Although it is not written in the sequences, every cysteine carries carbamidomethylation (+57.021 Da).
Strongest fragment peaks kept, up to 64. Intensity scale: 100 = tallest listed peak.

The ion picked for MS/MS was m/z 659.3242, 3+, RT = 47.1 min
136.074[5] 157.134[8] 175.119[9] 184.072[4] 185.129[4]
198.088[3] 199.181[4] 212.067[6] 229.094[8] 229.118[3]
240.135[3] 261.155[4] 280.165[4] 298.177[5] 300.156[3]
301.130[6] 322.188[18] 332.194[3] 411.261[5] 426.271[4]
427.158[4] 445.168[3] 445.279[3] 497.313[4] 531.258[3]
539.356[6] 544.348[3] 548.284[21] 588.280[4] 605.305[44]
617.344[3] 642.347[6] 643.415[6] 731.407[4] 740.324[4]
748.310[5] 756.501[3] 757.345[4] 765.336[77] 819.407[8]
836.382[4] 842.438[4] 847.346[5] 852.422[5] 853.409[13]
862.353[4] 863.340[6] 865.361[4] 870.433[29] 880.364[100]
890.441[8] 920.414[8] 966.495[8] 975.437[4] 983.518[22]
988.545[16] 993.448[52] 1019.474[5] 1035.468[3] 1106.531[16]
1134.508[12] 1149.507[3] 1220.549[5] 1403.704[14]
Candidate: NNSEKPSILIDCGPEFR
How sure: near certain, 99%
Chemical formula: C84H134N24O29S; Theoretical neutral mass: 1974.9469 Da; Cleavages seen: 12 of 16; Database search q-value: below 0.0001; Neutral mass: 1974.951 Da
Marked peaks: 175.119 y1 | 212.067 b2-NH3 | 229.094 b2 | 229.118 internal ID | 280.165 internal PSI-H2O | 298.177 internal PSI | 322.188 y2 | 411.261 internal PSIL | 426.271 internal KPSI | 427.158 b4-H2O | 445.168 b4 | 531.258 y4-NH3 | 548.284 y4 | 588.280 y5-NH3 | 605.305 y5 | 740.324 b7-NH3 | 748.310 y6-NH3 | 757.345 b7 | 765.336 y6 | 842.438 a8 | 852.422 b8-H2O | 853.409 b8-NH3 | 862.353 y7-H2O | 863.340 y7-NH3 | 870.433 b8 | 880.364 y7 | 966.495 b9-NH3 | 975.437 y8-H2O | 983.518 b9 | 993.448 y8 | 1106.531 y9 | 1403.704 y12
Probable co-eluting peptide: ALDEASDNWGIK, charge 2, m/z 659.82; its peaks: 185.129 b2 | 300.156 b3 | 617.344 y5 | 819.407 y7 | 890.441 y8 | 1019.474 y9 | 1134.508 y10

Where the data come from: For digestion, trypsin was used. MS instrument: Q Exactive.